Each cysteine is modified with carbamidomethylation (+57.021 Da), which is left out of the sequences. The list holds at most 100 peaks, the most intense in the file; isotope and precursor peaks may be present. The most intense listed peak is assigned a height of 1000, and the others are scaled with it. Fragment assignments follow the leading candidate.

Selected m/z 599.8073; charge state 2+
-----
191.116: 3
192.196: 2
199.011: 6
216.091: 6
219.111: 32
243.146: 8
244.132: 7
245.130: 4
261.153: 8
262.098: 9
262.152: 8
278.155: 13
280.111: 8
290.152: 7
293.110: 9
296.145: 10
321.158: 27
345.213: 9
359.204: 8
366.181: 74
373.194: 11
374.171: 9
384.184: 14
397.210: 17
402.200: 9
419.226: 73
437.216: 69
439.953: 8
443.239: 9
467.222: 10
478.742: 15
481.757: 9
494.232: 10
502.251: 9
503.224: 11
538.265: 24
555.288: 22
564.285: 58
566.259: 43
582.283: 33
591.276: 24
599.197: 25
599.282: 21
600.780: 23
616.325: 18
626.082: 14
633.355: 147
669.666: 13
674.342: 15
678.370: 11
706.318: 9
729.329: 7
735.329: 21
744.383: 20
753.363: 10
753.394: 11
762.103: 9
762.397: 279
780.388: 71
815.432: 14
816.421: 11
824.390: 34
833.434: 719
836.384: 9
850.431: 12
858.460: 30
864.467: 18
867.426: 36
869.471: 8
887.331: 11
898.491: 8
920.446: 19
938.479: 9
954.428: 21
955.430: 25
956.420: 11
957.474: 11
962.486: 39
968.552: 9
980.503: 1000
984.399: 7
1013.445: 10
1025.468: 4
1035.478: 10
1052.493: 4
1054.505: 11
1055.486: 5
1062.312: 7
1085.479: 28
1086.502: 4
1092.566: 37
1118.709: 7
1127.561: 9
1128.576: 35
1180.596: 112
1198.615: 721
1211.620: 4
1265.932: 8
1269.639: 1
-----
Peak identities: 261.15: y2, 419.23: y4, 633.36: y5, 762.40: y6, 833.43: y7, 980.50: y8, 1127.56: y9, 564.29: y9++, 219.11: b2, 366.18: b3, 437.22: b4, 566.26: b5, 780.39: b6, 867.43: b7, 1052.49: b9, 243.15: y2-H2O, 244.13: y2-NH3, 402.20: y4-NH3, 616.33: y5-NH3, 744.38: y6-H2O, 373.19: y6-NH3++, 815.43: y7-H2O, 816.42: y7-NH3, 962.49: y8-H2O, 481.76: y8-H2O++, 555.29: y9-H2O++, 920.45: b8-H2O, 1035.48: b9-NH3, 191.12: a2, 538.27: a5, 1198.62: prec, 502.25: internal-AEK(hib)S
Leading candidate: AFFAEK(hib)SANK [probable, 90%]
Mods: hydroxyisobutyrylation on K6
Molecular formula: C55H83N13O17
Calculated mass: 1197.6030 Da
Error: -2.5 ppm
Matched intensity: 79%
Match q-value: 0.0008
Peptide ends: one end was not made by the enzyme
Order taken from the database: none

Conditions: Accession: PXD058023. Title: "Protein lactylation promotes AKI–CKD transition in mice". Sample origin: Mus musculus. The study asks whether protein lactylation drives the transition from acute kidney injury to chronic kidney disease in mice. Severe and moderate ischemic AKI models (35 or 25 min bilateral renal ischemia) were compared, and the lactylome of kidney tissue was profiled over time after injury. Sample conditions: material: kidney. The proteins underwent trypsin digestion. The mass spectrometer was timsTOF Pro. Fragment m/z values are singly charged equivalents where a charge could be assigned, and as recorded otherwise.